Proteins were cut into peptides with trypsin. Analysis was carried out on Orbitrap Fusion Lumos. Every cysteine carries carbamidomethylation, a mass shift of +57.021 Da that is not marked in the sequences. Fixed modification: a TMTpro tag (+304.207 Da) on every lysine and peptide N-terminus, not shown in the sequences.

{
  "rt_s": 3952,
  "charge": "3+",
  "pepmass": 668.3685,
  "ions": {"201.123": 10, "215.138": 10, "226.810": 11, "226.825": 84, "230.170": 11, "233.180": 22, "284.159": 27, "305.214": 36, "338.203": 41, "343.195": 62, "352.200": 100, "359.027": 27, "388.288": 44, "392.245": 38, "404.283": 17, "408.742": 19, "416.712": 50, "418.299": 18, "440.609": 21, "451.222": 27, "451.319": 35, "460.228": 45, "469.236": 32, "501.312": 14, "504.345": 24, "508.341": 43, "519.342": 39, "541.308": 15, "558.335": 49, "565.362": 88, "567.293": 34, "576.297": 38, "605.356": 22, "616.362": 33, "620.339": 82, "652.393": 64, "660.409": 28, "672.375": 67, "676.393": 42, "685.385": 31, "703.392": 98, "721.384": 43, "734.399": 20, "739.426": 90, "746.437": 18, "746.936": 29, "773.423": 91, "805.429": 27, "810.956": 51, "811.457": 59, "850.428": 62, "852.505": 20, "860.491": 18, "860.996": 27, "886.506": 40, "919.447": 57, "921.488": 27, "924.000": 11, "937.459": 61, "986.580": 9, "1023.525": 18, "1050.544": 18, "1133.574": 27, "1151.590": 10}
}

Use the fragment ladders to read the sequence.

Precursor m/z = 668.3685, charge = 3+, neutral mass = 2002.084 Da.

The y ladder begins at 19.018 (water plus a proton) and is read from the C-terminus:
y1 451.319: +432.301 = K(+304.21)
y2 508.341: +57.022 = G
y3 565.362: +57.021 = G
y4 652.393: +87.031 = S
y5 739.426: +87.033 = S
y6 852.505: +113.079 = L/I
From the last y ion up to MH+: 1150.59 = an unread stretch

From the N-terminus, the b series, with one proton (1.007) as its origin:
b1 392.245: +391.238 = S with the terminal +304.21
b3 620.339: +228.094 = a gap (could be D + L/I, or E + V, or M + P, or N + N, in either order)
b4 721.384: +101.045 = T
b5 850.428: +129.044 = E
b6 937.459: +87.031 = S
b7 1050.544: +113.085 = L/I
b8 1151.590: +101.046 = T

Combined: S[gap 228.094]TESLTLSSGGK. These steps give only the mass of each gap. Leu and Ile weigh the same, so both are written L.

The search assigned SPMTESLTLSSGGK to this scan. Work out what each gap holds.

The gap of 228.094 is PM, calculated 228.093.
Peptide mass: 2002.090 Da (calculated).

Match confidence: almost certain, 99%
Assignments:
- y5, 739.426
- y3, 565.362
- b3, 620.339
- y4, 652.393
- b5, 850.428
- b6, 937.459
- b6-H2O, 919.447
- b4, 721.384
- y2, 508.341
- b1, 392.245
- intact tag, 305.214
- y1, 451.319
- b8-H2O, 1133.574
- y6, 852.505
- b7, 1050.544
- b8, 1151.590